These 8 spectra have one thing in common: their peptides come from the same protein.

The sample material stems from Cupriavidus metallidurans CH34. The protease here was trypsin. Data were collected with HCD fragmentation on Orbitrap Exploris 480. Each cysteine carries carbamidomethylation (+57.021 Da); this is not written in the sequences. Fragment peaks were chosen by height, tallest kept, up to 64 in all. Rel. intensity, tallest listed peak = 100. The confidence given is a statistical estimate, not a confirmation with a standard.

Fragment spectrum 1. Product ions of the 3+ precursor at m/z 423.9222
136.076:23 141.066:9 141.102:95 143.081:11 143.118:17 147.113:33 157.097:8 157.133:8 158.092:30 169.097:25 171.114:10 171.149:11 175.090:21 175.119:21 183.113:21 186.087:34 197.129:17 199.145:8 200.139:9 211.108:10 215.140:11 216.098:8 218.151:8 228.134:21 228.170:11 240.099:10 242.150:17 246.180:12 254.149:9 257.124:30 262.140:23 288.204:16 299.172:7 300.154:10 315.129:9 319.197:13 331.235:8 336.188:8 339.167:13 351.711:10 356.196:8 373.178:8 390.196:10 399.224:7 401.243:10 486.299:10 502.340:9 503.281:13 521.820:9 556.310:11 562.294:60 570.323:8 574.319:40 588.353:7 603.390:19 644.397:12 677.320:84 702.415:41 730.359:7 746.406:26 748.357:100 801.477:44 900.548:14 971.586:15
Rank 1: LNAAVVKALQDK - firm, 99%
Assignments:
136.076 23 ?
141.066 9 ?
141.102 95 ?
143.081 11 ?
143.118 17 ?
147.113 33 y1
157.097 8 ?
157.133 8 ?
158.092 30 ?
169.097 25 ?
171.114 10 ?
171.149 11 ?
175.090 21 ?
175.119 21 ?
183.113 21 ?
186.087 34 ?
197.129 17 ?
199.145 8 ?
200.139 9 a2
211.108 10 b2-NH3
215.140 11 ?
216.098 8 ?
218.151 8 ?
228.134 21 b2
228.170 11 ?
240.099 10 ?
242.150 17 int AAV
246.180 12 ?
254.149 9 ?
257.124 30 int NAA
262.140 23 y2
288.204 16 ?
299.172 7 b3
300.154 10 ?
315.129 9 ?
319.197 13 ?
331.235 8 ?
336.188 8 ?
339.167 13 ?
351.711 10 y6²⁺
356.196 8 ?
373.178 8 ?
390.196 10 y3
399.224 7 ?
401.243 10 y7²⁺
486.299 10 y9²⁺
502.340 9 ?
503.281 13 y4
521.820 9 y10²⁺
556.310 11 y5-H2O
562.294 60 ?
570.323 8 y11-NH3²⁺
574.319 40 y5
588.353 7 ?
603.390 19 ?
644.397 12 ?
677.320 84 ?
702.415 41 y6
730.359 7 ?
746.406 26 ?
748.357 100 ?
801.477 44 y7
900.548 14 y8
971.586 15 y9

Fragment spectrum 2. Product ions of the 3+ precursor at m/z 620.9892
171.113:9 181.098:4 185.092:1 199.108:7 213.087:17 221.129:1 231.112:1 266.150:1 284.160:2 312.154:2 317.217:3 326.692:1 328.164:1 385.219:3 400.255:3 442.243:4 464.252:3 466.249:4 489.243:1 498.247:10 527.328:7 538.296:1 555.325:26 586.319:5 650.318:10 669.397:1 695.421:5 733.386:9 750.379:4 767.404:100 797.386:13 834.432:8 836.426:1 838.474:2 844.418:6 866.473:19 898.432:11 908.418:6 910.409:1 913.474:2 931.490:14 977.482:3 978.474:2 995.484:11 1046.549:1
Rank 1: RVEGLPDVPTFGEM(+15.99)GLK - firm, 99%
Assignments:
171.113 9 int GL
181.098 4 int PT-H2O
185.092 1 int PD-CO
199.108 7 int PT
213.087 17 int PD
221.129 1 ?
231.112 1 ?
266.150 1 ?
284.160 2 ?
312.154 2 int PDV
317.217 3 y3
326.692 1 b6²⁺
328.164 1 ?
385.219 3 b3
400.255 3 y4-CH4SO
442.243 4 b4
464.252 3 y4
466.249 4 y9-CH4SO²⁺
489.243 1 y9-H2O²⁺
498.247 10 y9²⁺
527.328 7 a5
538.296 1 b5-NH3
555.325 26 b5
586.319 5 y6-CH4SO
650.318 10 y6
669.397 1 ?
695.421 5 ?
733.386 9 y7-CH4SO
750.379 4 b7-NH3
767.404 100 b7
797.386 13 y7
834.432 8 y8-CH4SO
836.426 1 ?
838.474 2 a8
844.418 6 y16-NH3²⁺
866.473 19 b8
898.432 11 y8
908.418 6 ?
910.409 1 ?
913.474 2 ?
931.490 14 y9-CH4SO
977.482 3 y9-H2O
978.474 2 ?
995.484 11 y9
1046.549 1 ?

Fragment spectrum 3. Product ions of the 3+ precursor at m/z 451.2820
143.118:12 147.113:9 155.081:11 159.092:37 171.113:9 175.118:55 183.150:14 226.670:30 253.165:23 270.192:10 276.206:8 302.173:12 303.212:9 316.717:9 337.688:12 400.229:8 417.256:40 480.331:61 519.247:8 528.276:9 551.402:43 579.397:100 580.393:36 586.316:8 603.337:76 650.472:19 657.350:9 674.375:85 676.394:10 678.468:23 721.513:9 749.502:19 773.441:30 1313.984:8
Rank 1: LRPIVVAWNKR - firm, 99%
Assignments:
143.118 12 int VA-CO
147.113 9 ?
155.081 11 ?
159.092 37 immonium W
171.113 9 int VA
175.118 55 y1
183.150 14 ?
226.670 30 ?
253.165 23 b2-NH3
270.192 10 b2
276.206 8 ?
302.173 12 y4²⁺
303.212 9 y2
316.717 9 ?
337.688 12 y5²⁺
400.229 8 y3-NH3
417.256 40 y3
480.331 61 b4
519.247 8 ?
528.276 9 ?
551.402 43 a5
579.397 100 b5
580.393 36 ?
586.316 8 y4-NH3
603.337 76 y4
650.472 19 a6
657.350 9 y5-NH3
674.375 85 y5
676.394 10 ?
678.468 23 b6
721.513 9 a7
749.502 19 b7
773.441 30 y6
1313.984 8 ?

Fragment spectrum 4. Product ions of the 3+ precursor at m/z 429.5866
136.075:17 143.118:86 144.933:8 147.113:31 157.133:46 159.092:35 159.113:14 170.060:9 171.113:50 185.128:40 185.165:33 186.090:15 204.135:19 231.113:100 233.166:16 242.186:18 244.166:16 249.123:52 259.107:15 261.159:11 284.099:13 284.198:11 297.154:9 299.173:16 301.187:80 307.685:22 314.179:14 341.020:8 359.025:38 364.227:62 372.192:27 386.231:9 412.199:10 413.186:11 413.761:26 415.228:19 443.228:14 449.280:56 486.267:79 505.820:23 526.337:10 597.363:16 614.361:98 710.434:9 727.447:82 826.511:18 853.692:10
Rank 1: EFLAVLKANPGK - firm, 99%
Assignments:
136.075 17 ?
143.118 86 int AV-CO
144.933 8 ?
147.113 31 y1
157.133 46 int LA-CO
159.092 35 ?
159.113 14 ?
170.060 9 ?
171.113 50 int AV
185.128 40 int LA
185.165 33 ?
186.090 15 ?
204.135 19 y2
231.113 100 ?
233.166 16 int FL-CO
242.186 18 int LK
244.166 16 ?
249.123 52 a2
259.107 15 b2-H2O
261.159 11 int FL
284.099 13 ?
284.198 11 int LAV
297.154 9 ?
299.173 16 y6-NH3²⁺
301.187 80 y3
307.685 22 y6²⁺
314.179 14 ?
341.020 8 ?
359.025 38 ?
364.227 62 y7²⁺
372.192 27 b3-H2O
386.231 9 ?
412.199 10 ?
413.186 11 ?
413.761 26 y8²⁺
415.228 19 y4
443.228 14 b4-H2O
449.280 56 y9²⁺
486.267 79 y5
505.820 23 y10²⁺
526.337 10 ?
597.363 16 ?
614.361 98 y6
710.434 9 ?
727.447 82 y7
826.511 18 y8
853.692 10 ?

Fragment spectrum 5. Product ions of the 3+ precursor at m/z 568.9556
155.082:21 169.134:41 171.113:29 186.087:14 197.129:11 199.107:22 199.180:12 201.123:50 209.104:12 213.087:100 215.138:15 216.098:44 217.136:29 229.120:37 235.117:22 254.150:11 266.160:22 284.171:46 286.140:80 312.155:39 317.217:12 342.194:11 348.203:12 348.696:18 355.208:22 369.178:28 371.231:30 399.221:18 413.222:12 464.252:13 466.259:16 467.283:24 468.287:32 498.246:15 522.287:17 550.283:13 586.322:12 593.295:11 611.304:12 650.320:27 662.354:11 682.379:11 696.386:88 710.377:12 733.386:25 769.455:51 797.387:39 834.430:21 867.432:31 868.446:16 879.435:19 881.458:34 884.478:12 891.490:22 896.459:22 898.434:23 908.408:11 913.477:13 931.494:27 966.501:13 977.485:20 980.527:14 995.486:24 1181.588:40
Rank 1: VEGLPDVPTFGEM(+15.99)GLK - firm, 99%
Assignments:
155.082 21 ?
169.134 41 ?
171.113 29 ?
186.087 14 ?
197.129 11 ?
199.107 22 ?
199.180 12 ?
201.123 50 a2
209.104 12 ?
213.087 100 ?
215.138 15 ?
216.098 44 ?
217.136 29 ?
229.120 37 b2
235.117 22 ?
254.150 11 ?
266.160 22 ?
284.171 46 ?
286.140 80 b3
312.155 39 int PDV
317.217 12 y3
342.194 11 ?
348.203 12 ?
348.696 18 ?
355.208 22 ?
369.178 28 ?
371.231 30 a4
399.221 18 b4
413.222 12 ?
464.252 13 y4
466.259 16 ?
467.283 24 ?
468.287 32 ?
498.246 15 y9²⁺
522.287 17 ?
550.283 13 ?
586.322 12 y6-CH4SO
593.295 11 y5
611.304 12 b6
650.320 27 y6
662.354 11 ?
682.379 11 a7
696.386 88 ?
710.377 12 b7
733.386 25 y7-CH4SO
769.455 51 ?
797.387 39 y7
834.430 21 y8-CH4SO
867.432 31 ?
868.446 16 ?
879.435 19 ?
881.458 34 ?
884.478 12 ?
891.490 22 ?
896.459 22 ?
898.434 23 y8
908.408 11 ?
913.477 13 ?
931.494 27 y9-CH4SO
966.501 13 ?
977.485 20 y9-H2O
980.527 14 ?
995.486 24 y9
1181.588 40 ?
Probably co-isolated: TNVPHIYAIGDIVGQPMLAHK (4+), giving 216.098 b2, 284.171 y2, 355.208 y3, 696.386 y6, 896.459 b8, 1181.588 b11

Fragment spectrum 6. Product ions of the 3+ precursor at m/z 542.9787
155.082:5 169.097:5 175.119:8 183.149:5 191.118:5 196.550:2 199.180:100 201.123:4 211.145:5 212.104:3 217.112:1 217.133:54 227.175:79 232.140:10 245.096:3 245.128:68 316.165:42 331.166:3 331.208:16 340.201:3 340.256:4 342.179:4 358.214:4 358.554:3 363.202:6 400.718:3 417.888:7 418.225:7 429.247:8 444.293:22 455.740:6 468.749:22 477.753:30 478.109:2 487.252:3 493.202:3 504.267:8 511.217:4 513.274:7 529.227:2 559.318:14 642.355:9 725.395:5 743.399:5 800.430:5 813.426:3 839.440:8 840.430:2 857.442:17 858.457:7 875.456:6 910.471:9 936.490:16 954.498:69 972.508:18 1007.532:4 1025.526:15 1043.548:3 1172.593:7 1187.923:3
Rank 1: LIIPFAPGGTTDIVGR - firm, 99%
Assignments:
155.082 5 int PG
169.097 5 int AP
175.119 8 y1
183.149 5 int IP-CO
191.118 5 ?
196.550 2 ?
199.180 100 a2
201.123 4 ?
211.145 5 int IP
212.104 3 int PGG
217.112 1 ?
217.133 54 int PF-CO
227.175 79 b2
232.140 10 y2
245.096 3 ?
245.128 68 int PF
316.165 42 int PFA
331.166 3 ?
331.208 16 y3
340.201 3 ?
340.256 4 b3
342.179 4 ?
358.214 4 int IPF
358.554 3 ?
363.202 6 ?
400.718 3 y8-H2O²⁺
417.888 7 ?
418.225 7 ?
429.247 8 int IPFA
444.293 22 y4
455.740 6 ?
468.749 22 ?
477.753 30 y10-H2O²⁺
478.109 2 ?
487.252 3 ?
493.202 3 ?
504.267 8 ?
511.217 4 ?
513.274 7 y11-H2O²⁺
529.227 2 int PGGTTD
559.318 14 y5
642.355 9 y6-H2O
725.395 5 ?
743.399 5 y7-H2O
800.430 5 y8-H2O
813.426 3 ?
839.440 8 ?
840.430 2 ?
857.442 17 y9-H2O
858.457 7 ?
875.456 6 y9
910.471 9 ?
936.490 16 ?
954.498 69 y10-H2O
972.508 18 y10
1007.532 4 ?
1025.526 15 y11-H2O
1043.548 3 y11
1172.593 7 y12-H2O
1187.923 3 ?

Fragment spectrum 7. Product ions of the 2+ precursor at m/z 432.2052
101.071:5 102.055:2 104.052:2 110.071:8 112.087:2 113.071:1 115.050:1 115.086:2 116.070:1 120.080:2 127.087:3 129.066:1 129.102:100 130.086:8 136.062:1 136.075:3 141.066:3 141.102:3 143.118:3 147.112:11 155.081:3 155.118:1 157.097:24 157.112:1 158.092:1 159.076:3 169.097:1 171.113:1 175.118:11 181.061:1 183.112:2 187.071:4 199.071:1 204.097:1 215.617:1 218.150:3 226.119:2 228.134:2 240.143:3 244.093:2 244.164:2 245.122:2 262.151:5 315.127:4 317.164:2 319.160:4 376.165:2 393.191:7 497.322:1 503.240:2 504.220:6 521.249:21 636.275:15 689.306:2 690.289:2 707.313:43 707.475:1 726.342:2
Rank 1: GVADQMSR - firm, 99%
Assignments:
101.071 5 immonium Q
102.055 2 ?
104.052 2 immonium M
110.071 8 ?
112.087 2 immonium R-NH3
113.071 1 ?
115.050 1 ?
115.086 2 ?
116.070 1 ?
120.080 2 ?
127.087 3 ?
129.066 1 ?
129.102 100 a2
130.086 8 ?
136.062 1 ?
136.075 3 ?
141.066 3 ?
141.102 3 ?
143.118 3 int VA-CO
147.112 11 ?
155.081 3 ?
155.118 1 ?
157.097 24 b2
157.112 1 ?
158.092 1 y1-NH3
159.076 3 int AD-CO
169.097 1 ?
171.113 1 int VA
175.118 11 y1
181.061 1 ?
183.112 2 ?
187.071 4 int AD
199.071 1 ?
204.097 1 ?
215.617 1 ?
218.150 3 ?
226.119 2 ?
228.134 2 b3
240.143 3 ?
244.093 2 int DQ
244.164 2 ?
245.122 2 y2-NH3
262.151 5 y2
315.127 4 int ADQ
317.164 2 ?
319.160 4 ?
376.165 2 y3-NH3
393.191 7 y3
497.322 1 ?
503.240 2 y4-H2O
504.220 6 y4-NH3
521.249 21 y4
636.275 15 y5
689.306 2 ?
690.289 2 y6-NH3
707.313 43 y6
707.475 1 ?
726.342 2 ?

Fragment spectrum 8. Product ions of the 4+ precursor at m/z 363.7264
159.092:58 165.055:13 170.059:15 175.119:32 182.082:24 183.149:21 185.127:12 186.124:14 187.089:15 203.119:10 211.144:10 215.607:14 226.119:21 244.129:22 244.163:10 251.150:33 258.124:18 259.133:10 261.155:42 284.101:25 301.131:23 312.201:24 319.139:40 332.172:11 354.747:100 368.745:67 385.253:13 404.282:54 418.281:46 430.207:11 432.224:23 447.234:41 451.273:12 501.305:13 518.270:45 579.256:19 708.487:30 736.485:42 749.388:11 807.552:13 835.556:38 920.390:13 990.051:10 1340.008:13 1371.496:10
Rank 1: AGKLRPIVVAWNK - firm, 99%
Assignments:
159.092 58 immonium W
165.055 13 ?
170.059 15 ?
175.119 32 ?
182.082 24 ?
183.149 21 ?
185.127 12 ?
186.124 14 ?
187.089 15 ?
203.119 10 ?
211.144 10 ?
215.607 14 y3-NH3²⁺
226.119 21 ?
244.129 22 y2-NH3
244.163 10 ?
251.150 33 ?
258.124 18 ?
259.133 10 ?
261.155 42 y2
284.101 25 ?
301.131 23 ?
312.201 24 b6²⁺
319.139 40 ?
332.172 11 ?
354.747 100 ?
368.745 67 b7²⁺
385.253 13 ?
404.282 54 ?
418.281 46 b8²⁺
430.207 11 y3-NH3
432.224 23 ?
447.234 41 y3
451.273 12 ?
501.305 13 ?
518.270 45 y4
579.256 19 ?
708.487 30 a7
736.485 42 b7
749.388 11 ?
807.552 13 a8
835.556 38 b8
920.390 13 ?
990.051 10 ?
1340.008 13 ?
1371.496 10 ?

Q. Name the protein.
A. Extra-cytoplasmic Solute Receptor protein (bug, Q1LR19).

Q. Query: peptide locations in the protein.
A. LIIPFAPGGTTDIVGR (35-50), GVADQMSR (51-58), EFLAVLKANPGK (143-154), AGKLRPIVVAWNK (217-229), LRPIVVAWNKR (220-230), RVEGLPDVPTFGEMGLK (230-246), VEGLPDVPTFGEMGLK (231-246), LNAAVVKALQDK (270-281).

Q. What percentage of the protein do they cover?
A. 24% of the protein: 78 of 326 residues.